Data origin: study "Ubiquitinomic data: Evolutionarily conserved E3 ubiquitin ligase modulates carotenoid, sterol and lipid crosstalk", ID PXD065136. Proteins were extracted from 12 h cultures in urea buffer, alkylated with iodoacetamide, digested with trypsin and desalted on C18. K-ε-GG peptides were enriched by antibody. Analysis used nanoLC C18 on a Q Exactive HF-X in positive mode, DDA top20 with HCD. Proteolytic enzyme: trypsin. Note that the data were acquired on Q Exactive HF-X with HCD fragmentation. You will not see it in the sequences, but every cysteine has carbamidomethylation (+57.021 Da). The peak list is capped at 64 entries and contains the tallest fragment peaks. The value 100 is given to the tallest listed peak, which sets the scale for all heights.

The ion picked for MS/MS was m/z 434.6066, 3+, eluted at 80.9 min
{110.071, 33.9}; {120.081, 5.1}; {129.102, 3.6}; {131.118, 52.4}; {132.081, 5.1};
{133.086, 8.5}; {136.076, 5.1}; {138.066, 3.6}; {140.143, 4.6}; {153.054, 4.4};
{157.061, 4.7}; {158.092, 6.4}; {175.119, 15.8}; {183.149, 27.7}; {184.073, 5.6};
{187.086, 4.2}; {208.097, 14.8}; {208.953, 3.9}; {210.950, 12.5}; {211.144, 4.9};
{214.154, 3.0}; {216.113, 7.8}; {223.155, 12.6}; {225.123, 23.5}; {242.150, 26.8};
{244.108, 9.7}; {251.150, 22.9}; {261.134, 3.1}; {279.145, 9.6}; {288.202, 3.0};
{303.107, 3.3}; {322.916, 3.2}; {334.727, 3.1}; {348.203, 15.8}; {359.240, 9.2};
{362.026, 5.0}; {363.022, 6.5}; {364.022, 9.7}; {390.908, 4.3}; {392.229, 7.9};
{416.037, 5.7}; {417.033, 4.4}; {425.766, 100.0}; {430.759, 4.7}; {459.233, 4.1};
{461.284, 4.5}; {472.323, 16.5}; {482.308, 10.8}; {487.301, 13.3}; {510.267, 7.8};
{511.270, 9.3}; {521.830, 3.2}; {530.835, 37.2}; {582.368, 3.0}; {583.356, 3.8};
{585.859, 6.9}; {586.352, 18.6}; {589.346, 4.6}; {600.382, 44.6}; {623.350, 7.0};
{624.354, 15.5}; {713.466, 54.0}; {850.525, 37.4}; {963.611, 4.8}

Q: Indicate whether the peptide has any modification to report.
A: No, none to report.

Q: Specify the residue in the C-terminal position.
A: The residue is arginine (R).

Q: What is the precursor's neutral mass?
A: Neutral mass = 3 × (m/z − 1.00728) = 1300.798 Da.

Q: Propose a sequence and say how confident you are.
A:
* LQPIHLQLALR, near certain

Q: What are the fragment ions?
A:
imm. H: 110.071
y_1-NH3: 158.092
y_1: 175.119
PI-CO internal: 183.149
PI internal: 211.144
a_2: 214.154
IH-CO internal: 223.155
b_2-NH3: 225.123
b_2: 242.150
IH internal: 251.150
y_2: 288.202
PIH internal: 348.203
y_3: 359.240
y_7++: 425.766
PIHL internal: 461.284
y_4: 472.323
y_8++: 482.308
y_9++: 530.835
y_5-NH3: 583.356
y_10-NH3++: 586.352
b_5: 589.346
y_5: 600.382
y_6: 713.466
y_7: 850.525
y_8: 963.611

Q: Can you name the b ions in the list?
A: b2 and b5.

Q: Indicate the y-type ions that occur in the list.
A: y1, y2, y3, y4, y5, y6, y7, y8 and y9.

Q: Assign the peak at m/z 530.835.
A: m/z 530.835 is labelled y_9++, which refers to the last 9 residues (PIHLQLALR), charge 2+.